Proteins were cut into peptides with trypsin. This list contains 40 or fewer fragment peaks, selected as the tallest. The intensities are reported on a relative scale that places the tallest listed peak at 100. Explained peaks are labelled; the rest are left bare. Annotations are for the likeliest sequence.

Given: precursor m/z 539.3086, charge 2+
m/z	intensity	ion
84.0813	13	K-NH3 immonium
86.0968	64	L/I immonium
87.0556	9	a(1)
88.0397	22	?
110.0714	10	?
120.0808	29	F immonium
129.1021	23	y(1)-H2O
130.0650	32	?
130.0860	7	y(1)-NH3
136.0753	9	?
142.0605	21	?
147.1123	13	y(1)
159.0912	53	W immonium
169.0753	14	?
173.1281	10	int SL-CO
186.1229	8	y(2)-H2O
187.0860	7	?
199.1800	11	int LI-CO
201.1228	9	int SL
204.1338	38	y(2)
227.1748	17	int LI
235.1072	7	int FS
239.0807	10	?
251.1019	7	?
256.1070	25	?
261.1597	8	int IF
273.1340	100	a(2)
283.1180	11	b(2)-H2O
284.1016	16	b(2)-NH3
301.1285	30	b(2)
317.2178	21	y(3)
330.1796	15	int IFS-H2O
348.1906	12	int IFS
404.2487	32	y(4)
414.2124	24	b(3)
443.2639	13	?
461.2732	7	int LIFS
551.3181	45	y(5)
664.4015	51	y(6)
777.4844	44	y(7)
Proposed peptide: NWLIFSLGK (99%)
Modifications: none; Matched intensity: 81%; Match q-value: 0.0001